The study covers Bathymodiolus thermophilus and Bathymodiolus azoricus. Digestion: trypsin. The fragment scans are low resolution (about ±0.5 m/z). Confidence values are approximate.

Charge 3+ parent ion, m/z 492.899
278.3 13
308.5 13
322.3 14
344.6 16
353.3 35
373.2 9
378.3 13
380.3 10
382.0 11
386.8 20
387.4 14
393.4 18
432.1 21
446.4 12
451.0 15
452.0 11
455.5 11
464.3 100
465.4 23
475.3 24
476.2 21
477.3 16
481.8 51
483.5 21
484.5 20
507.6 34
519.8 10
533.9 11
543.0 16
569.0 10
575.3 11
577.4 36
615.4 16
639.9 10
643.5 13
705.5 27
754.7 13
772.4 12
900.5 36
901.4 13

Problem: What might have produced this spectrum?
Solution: YFQGFEQLADMK
Reliability: near certain
Runners-up: none

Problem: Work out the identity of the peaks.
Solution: y2 at 278.3, y6^2+ at 353.3, b6^2+ at 386.8, y3 at 393.4, b7^2+ at 451.0, y4 at 464.3, y4 M+1 at 465.4, b8^2+ at 507.6, y9^2+ at 519.8, b9-18^2+ at 533.9, b9^2+ at 543.0, y5 at 577.4, a5 at 615.4, b5 at 643.5, y6 at 705.5, b6 at 772.4, b7 at 900.5, b7 M+1 at 901.4

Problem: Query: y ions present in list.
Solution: y2, y3, y4, y5, y6 and y9.

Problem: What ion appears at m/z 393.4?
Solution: The peak at m/z 393.4 is the ion y3, which here means the last 3 residues (DMK), charge 1+.